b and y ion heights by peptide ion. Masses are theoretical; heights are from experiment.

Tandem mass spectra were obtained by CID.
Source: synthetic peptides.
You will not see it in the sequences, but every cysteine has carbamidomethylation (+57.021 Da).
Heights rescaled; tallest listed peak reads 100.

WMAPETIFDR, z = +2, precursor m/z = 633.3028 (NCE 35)
290.146 : 30 y2 / 318.127 : 34 b2 / 326.177 : 1 y5++ / 389.164 : 38 b3 / 390.698 : 1 y6++ / 437.214 : 14 y3 / 439.224 : 6 y7++ / 474.743 : 29 y8++ / 486.217 : 1 b4 / 540.263 : 1 y9++
550.298 : 5 y4 / 615.260 : 8 b5 / 651.346 : 4 y5 / 716.307 : 1 b6 / 780.389 : 3 y6 / 829.391 : 3 b7 / 877.441 : 100 y7 / 948.479 : 97 y8 / 976.460 : 1 b8 / 1079.519 : 4 y9
1091.487 : 1 b9

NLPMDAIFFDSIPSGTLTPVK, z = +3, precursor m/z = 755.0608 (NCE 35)
228.134 : 22 b2 / 246.181 : 1 y2 / 279.186 : 1 y5++ / 325.187 : 4 b3 / 343.234 : 9 y3 / 358.221 : 1 y7++ / 444.282 : 18 y4 / 450.263 : 28 y9++ / 456.228 : 5 b4 / 550.322 : 7 y11++
557.366 : 3 y5 / 571.254 : 4 b5 / 642.292 : 29 b6 / 658.413 : 19 y6 / 681.369 : 15 y13++ / 715.435 : 26 y7 / 802.467 : 9 y8 / 811.445 : 7 y15++ / 899.520 : 100 y9 / 902.444 : 18 b8
904.477 : 9 y17++ / 969.998 : 8 y18++ / 1012.604 : 22 y10 / 1049.512 : 5 b9 / 1075.066 : 3 y20++ / 1164.539 : 2 b10 / 1214.663 : 1 y12 / 1251.571 : 17 b11 / 1361.731 : 1 y13 / 1364.656 : 17 b12
1508.800 : 3 y14 / 1605.762 : 1 b15

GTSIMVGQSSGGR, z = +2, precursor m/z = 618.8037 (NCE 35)
175.119 : 1 y1 / 232.140 : 3 y2 / 246.108 : 1 b3 / 289.162 : 11 y3 / 296.146 : 1 y6++ / 359.193 : 6 b4 / 374.191 : 1 y8++ / 376.194 : 18 y4 / 439.711 : 4 y9++ / 463.226 : 25 y5
490.233 : 10 b5 / 496.253 : 6 y10++ / 539.769 : 10 y11++ / 589.301 : 35 b6 / 590.293 : 7 y12++ / 591.284 : 18 y6 / 646.323 : 4 b7 / 648.306 : 100 y7 / 747.374 : 49 y8 / 774.381 : 11 b8
861.413 : 12 b9 / 878.415 : 41 y9 / 948.445 : 9 b10 / 991.499 : 2 y10 / 1005.467 : 3 b11 / 1062.488 : 2 b12 / 1078.531 : 1 y11

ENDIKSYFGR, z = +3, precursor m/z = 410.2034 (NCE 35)
175.119 : 1 y1 / 190.108 : 10 y3++ / 232.140 : 13 y2 / 244.093 : 1 b2 / 271.640 : 3 y4++ / 300.653 : 1 b5++ / 315.156 : 4 y5++ / 344.169 : 1 b6++ / 359.120 : 1 b3 / 379.203 : 100 y6++
379.209 : 100 y3 / 425.701 : 1 b7++ / 435.745 : 11 y7++ / 472.204 : 1 b4 / 493.259 : 12 y8++ / 527.746 : 1 b9++ / 542.272 : 6 y4 / 550.280 : 1 y9++ / 600.299 : 1 b5 / 629.304 : 2 y5
850.394 : 1 b7